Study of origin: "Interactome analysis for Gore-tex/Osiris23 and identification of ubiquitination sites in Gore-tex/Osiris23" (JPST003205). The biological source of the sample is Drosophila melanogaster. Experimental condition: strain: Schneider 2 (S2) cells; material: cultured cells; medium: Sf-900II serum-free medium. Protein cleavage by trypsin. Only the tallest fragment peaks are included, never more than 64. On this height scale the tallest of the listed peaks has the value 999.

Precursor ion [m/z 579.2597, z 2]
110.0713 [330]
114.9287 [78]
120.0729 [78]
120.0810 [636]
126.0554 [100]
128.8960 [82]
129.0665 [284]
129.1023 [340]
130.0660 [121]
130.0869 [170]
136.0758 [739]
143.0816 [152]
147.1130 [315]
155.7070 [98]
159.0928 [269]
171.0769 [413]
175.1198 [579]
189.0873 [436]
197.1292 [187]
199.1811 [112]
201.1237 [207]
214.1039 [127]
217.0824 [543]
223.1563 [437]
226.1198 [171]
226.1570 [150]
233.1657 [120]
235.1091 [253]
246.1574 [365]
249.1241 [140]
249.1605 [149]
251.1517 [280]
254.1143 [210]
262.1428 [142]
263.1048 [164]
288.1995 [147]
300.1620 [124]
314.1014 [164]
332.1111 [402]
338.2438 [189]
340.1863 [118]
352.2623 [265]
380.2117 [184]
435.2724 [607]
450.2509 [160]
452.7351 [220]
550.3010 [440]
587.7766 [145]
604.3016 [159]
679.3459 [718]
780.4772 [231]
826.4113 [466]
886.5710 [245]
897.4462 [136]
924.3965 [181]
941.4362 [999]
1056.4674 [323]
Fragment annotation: 175.1198 -> y1 +R, 435.2724 -> y3 +FL, 550.3010 -> y4 +D, 679.3459 -> y5 +E, 826.4113 -> y6 +F, 941.4362 -> y7 +D, 1056.4674 -> y8 +D, 217.0824 -> b2 +TD, 332.1111 -> b3 +D, 314.1014 -> b3-H2O, 189.0873 -> a2, 235.1091 -> internal-DF-CO, 263.1048 -> internal-DF, 120.0810 -> immonium F
Putative peptide: TDDFEDFLR
Conf.: almost certain, 99%
Intensity explained: 43%
Bonds covered: 7 of 8
Taxon: Drosophila melanogaster
Neutral mass: 1156.505 Da